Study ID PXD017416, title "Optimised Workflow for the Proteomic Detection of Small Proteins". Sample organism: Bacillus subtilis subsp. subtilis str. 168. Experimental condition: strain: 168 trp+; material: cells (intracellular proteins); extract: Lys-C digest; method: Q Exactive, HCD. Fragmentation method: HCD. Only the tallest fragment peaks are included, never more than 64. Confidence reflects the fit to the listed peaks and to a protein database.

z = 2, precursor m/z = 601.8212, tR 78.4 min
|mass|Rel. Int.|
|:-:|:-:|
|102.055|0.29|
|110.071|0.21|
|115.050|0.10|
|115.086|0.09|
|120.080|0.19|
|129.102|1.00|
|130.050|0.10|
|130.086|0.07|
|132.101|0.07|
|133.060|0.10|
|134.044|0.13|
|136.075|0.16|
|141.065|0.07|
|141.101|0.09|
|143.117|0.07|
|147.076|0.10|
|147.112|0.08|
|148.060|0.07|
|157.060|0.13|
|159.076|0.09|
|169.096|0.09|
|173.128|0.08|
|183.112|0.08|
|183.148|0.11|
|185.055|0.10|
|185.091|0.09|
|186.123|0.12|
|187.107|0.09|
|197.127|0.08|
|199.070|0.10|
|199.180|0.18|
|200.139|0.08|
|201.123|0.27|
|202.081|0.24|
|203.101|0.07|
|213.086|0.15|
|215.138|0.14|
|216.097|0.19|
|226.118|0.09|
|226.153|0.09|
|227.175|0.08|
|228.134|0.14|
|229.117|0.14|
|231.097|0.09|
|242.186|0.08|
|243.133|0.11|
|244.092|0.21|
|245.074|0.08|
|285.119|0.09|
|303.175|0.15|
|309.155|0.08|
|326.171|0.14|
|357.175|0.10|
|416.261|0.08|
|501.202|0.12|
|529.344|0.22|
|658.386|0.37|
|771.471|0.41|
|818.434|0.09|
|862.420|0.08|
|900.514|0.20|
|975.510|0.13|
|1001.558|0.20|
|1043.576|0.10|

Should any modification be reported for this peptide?
No.

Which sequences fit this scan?
SNTELELLRQ (confident)

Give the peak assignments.
immonium E 102.055
y1-NH3 130.050
y1 147.076
b2-NH3 185.055
b2 202.081
b3-H2O 285.119
y2 303.175
y3 416.261
y4 529.344
y5 658.386
y6 771.471
y7 900.514
y8 1001.558

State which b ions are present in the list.
b2.

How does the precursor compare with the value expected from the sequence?
The mass error is -2.0 ppm, as the calculated m/z is 601.8224.

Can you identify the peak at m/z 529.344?
That peak, m/z 529.344, is y4: the last 4 residues (LLRQ), charge 1+.

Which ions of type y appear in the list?
y1, y2, y3, y4, y5, y6, y7 and y8.